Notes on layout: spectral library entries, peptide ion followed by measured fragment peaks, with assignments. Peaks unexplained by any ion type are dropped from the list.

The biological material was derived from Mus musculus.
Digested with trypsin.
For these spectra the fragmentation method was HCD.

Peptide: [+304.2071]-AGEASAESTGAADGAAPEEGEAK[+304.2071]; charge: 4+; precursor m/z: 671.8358
141.066: 76 "int(AS-H2O)"
159.077: 119 "int(AS)"
187.072: 127 "int(GE)"
199.108: 220 "int(PE-CO)"
200.104: 55 "int(GAA)"
201.088: 141 "int(EA)"
227.103: 421 "int(PE)"
244.094: 159 "int(ADG)"
270.109: 127 "int(EAS-H2O)"
288.120: 63 "int(EAS)"
305.215: 91 "intact tag"
315.131: 143 "int(GAAD)"
356.146: 314 "int(PEE)"
376.253: 128 "b1"
413.168: 112 "int(PEEG)"
433.274: 100 "b2"
451.321: 994 "y1"
522.359: 1000 "y2"
523.279: 96 "y7-H2O(2+)"
532.285: 407 "y7(2+)"
542.212: 142 "int(PEEGE)"
562.317: 494 "b3"
567.804: 53 "y8(2+)"
613.251: 70 "int(PEEGEA)"
633.355: 554 "b4"
651.402: 189 "y3"
702.376: 499 "b5-H2O"
708.423: 579 "y4"
720.387: 628 "b5"
773.414: 158 "b6-H2O"
791.424: 519 "b6"
819.456: 81 "y5-H2O"
837.466: 308 "y5"
892.472: 57 "a7"
920.467: 584 "b7"
966.509: 116 "y6"
989.489: 129 "b8-H2O"
1007.499: 114 "b8"
1063.562: 491 "y7"
1134.599: 70 "y8"
Estimated probability: 99%